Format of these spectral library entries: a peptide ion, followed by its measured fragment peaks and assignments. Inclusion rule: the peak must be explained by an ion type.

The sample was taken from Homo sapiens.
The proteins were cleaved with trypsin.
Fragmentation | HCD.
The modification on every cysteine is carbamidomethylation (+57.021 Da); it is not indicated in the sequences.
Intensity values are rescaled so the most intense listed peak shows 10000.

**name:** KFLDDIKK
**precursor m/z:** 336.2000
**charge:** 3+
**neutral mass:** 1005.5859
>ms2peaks
    120.081 7256 immonium F
    129.102 10000 y1-H2O
    130.086 1812 y1-NH3
    147.113 2786 y1
    194.649 9331 y3++
    233.165 4143 internal-FL-CO
    242.186 814 internal-IK
    252.163 1201 y4++
    257.198 1407 y2-H2O
    258.181 950 y2-NH3
    259.144 1224 b2-NH3
    261.159 1117 internal-FL
    275.208 5952 y2
    276.170 657 b2
    330.526 2083 prec-NH3+++
    344.145 1064 internal-LDD
    366.218 877 y6++
    371.243 521 b3-H2O
    372.228 681 b3-NH3
    388.291 1676 y3
    439.753 1273 y7++
    487.255 1226 b4-NH3
    491.214 710 internal-FLDD
    503.319 1527 y4
    504.283 647 b4
    602.279 2312 b5-NH3
    618.345 5088 y5
    731.428 2350 y6
Reliability: 0.90

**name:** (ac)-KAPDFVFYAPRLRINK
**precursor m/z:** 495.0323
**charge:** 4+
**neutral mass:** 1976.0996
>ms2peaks
    120.080 5091 immonium F
    129.102 410 y1-H2O
    136.076 312 immonium Y
    147.113 505 y1
    171.112 612 b1
    213.087 570 internal-PD
    224.140 331 b2-H2O
    242.149 518 b2
    360.156 878 internal-PDF
    426.586 385 y10+++
    454.229 2521 b4
    484.311 786 y8++
    557.334 397 y9-NH3++
    565.842 3711 y9++
    573.301 355 a5
    583.289 293 b5-H2O
    584.270 522 b5-NH3
    601.297 1870 b5
    630.864 574 y10-NH3++
    639.376 10000 y10++
    688.911 2164 y11++
    700.365 432 b6
    762.446 490 y12++
    819.958 798 y13++
    879.557 245 y7-NH3
Reliability: 0.99